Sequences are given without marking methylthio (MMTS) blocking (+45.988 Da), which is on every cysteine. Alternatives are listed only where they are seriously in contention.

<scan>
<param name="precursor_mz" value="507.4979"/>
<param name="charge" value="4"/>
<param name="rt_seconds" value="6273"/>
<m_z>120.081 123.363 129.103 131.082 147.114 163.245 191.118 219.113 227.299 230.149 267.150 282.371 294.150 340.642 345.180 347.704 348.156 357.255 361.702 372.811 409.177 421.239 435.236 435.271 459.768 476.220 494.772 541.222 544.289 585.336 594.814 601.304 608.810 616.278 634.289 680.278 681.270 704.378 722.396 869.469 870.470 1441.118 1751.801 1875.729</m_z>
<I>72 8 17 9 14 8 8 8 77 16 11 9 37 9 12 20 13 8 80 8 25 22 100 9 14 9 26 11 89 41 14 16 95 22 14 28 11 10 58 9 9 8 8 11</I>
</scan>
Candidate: RSLLDHFFAELGTMDM(+15.99)K
Est. probability: 99%
Modified residues: oxidation on M16
Formula: C89H139N23O27S2
Theoretical neutral mass: 2025.9652 Da
Mass error: -1.3 ppm
Bond coverage: 8 of 16
Peak annotations: Imm-F at 120.081 | y1-H2O at 129.103 | y1 at 147.114 | int(FA-CO) at 191.118 | int(FA) at 219.113 | y2-CH4SO at 230.149 | y2 at 294.150 | y6-H2O²⁺ at 340.642 | y3-CH4SO at 345.180 | int(FAE) at 348.156 | b6²⁺ at 361.702 | y3 at 409.177 | b7²⁺ at 435.236 | y4-CH4SO at 476.220 | b9²⁺ at 544.289 | b5 at 585.336 | b10²⁺ at 608.810 | y6-CH4SO at 634.289 | y6-H2O at 680.278 | y6-NH3 at 681.270 | b6-H2O at 704.378 | b6 at 722.396 | b7 at 869.469 | b7 M+1 at 870.470

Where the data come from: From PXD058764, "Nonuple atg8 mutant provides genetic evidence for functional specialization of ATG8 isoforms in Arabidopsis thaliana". Species of origin: Arabidopsis thaliana. Sample details: strain: Col-0; material: seedlings, 7-day-old; extract: streptavidin pull-down of biotinylated proteins, on-bead trypsin digest. Proteins were cut into peptides with trypsin. The mass spectrometer used was Orbitrap Exploris 480, with HCD as the fragmentation method.